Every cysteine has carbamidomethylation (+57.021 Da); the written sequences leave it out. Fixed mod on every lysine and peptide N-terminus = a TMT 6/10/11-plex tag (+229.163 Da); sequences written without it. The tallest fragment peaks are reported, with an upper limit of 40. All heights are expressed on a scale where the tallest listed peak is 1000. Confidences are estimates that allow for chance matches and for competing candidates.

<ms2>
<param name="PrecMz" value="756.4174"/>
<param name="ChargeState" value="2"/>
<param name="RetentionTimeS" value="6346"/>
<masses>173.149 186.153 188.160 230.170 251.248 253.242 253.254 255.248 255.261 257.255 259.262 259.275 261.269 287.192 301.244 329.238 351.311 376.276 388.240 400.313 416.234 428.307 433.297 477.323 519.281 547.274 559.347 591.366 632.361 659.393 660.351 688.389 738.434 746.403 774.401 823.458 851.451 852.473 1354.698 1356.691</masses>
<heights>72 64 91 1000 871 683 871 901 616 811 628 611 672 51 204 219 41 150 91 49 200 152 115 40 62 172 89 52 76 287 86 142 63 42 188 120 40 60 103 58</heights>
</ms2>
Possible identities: {"GEMLNFNTK": 0.90}
Elemental formula: C61[13C]8H112N14[15N]2O19S | Precursor error: -1.1 ppm | Cleavages seen: 8 of 8 | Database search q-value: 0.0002 | Protein match: Uncharacterized protein (MGAL_10B092382B, A0A8B6HP92) | Position in protein: 477-485 | Protein's organism: Mytilus galloprovincialis | Measured neutral mass: 1510.820 Da | Stretches of unproven order: none
Assignments:
- y1, 376.276
- y2, 477.323
- y3, 591.366
- y4, 738.434
- y5, 852.473
- b1, 287.192
- b2, 416.234
- b3, 547.274
- b5, 774.401
- a2, 388.240
- a3, 519.281
- a5, 746.403
- cleaved tag, 230.170
Probably co-isolated: VVMEYPEGK (2+), giving b2 428.307, y2 433.297, b3 559.347, y4 659.393, b4 688.389, b5 851.451

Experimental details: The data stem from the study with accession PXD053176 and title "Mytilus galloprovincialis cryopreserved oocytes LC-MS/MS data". Organism(s): Mytilus galloprovincialis. Protease: trypsin. The measurements were made on LTQ Orbitrap Elite.